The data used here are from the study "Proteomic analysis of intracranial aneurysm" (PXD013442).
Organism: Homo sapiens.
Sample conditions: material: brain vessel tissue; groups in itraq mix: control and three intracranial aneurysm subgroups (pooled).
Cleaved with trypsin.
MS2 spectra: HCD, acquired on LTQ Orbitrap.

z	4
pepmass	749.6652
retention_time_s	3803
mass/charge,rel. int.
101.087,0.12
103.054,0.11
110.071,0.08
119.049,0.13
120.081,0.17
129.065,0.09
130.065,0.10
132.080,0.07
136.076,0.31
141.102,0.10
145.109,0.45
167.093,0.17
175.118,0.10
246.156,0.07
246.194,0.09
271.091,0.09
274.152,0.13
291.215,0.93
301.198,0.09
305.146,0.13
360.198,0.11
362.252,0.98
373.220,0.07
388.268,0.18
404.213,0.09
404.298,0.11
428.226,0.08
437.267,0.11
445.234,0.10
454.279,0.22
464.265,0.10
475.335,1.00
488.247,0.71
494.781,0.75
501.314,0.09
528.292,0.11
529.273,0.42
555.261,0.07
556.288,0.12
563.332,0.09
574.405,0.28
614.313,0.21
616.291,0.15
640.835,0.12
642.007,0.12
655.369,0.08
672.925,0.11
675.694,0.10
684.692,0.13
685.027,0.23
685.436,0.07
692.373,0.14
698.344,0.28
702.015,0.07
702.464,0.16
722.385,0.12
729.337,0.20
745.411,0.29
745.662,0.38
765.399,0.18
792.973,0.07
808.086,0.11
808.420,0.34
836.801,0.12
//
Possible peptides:
1. [+144.1021]-EVDLK[+144.1021]DYEDQQK[+144.1021]QLEQVIAK[+144.1021] | confident
Modified residues: an iTRAQ 4-plex tag on the N-terminus, an iTRAQ 4-plex tag on K5, an iTRAQ 4-plex tag on K12 and an iTRAQ 4-plex tag on K20; Theoretical neutral mass: 2994.6361 Da; Error: -1.5 ppm; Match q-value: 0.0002; Species: Homo sapiens; Measured neutral mass: 2994.632 Da
Ion assignments: imm(Y) = 136.076, intact tag = 145.109, a1 = 246.156, b1 = 274.152, y1 = 291.215, y2 = 362.252, b2 = 373.220, b5(2+) = 437.267, y3 = 475.335, b3 = 488.247, b6(2+) = 494.781, internal DLK[+144.1021] = 501.314, y4 = 574.405, b8(2+) = 640.835, b12(3+) = 642.007, y9(2+) = 672.925, b13(3+) = 684.692, b13(3+) M+1 = 685.027, y5-NH3 = 685.436, b9(2+) = 698.344, y5 = 702.464, b14(3+) = 722.385, precursor-NH3(4+) = 745.411, precursor-NH3(4+) M+1 = 745.662, b15(3+) = 765.399, b16(3+) = 808.086, y17(3+) = 836.801